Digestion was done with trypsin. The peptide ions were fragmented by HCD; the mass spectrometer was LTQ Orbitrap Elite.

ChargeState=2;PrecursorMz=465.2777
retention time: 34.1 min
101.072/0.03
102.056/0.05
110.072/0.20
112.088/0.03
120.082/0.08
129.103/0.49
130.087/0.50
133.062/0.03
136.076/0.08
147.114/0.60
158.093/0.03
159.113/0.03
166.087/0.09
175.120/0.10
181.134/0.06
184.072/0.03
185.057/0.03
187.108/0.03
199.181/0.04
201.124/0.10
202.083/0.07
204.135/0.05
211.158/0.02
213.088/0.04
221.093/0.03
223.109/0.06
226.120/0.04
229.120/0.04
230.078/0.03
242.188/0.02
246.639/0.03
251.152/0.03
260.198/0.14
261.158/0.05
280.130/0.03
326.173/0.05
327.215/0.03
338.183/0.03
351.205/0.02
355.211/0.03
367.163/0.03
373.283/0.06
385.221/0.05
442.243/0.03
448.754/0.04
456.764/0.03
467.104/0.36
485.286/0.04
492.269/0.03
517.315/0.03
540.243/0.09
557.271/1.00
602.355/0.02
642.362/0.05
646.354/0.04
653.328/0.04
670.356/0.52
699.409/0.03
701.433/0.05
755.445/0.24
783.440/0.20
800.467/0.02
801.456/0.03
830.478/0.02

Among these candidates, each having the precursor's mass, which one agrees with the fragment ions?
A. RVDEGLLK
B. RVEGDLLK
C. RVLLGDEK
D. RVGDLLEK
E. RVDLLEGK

B
Series b and y, matched ions: 6 for A, 8 for B, 2 for C, 2 for D and 3 for E.

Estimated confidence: 0.99
Annotation: [(147.114, "y1"), (260.198, "y2"), (373.283, "y3"), (385.221, "b3"), (442.243, "b4"), (557.271, "b5"), (670.356, "b6"), (783.440, "b7"), (129.103, "y1-H2O"), (130.087, "y1-NH3"), (242.188, "y2-H2O"), (540.243, "b5-NH3"), (653.328, "b6-NH3"), (642.362, "a6"), (755.445, "a7"), (456.764, "precursor-NH3(2+)"), (201.124, "int(VE-CO)"), (229.120, "int(VE)"), (102.056, "imm(E)"), (112.088, "imm(R-NH3)")]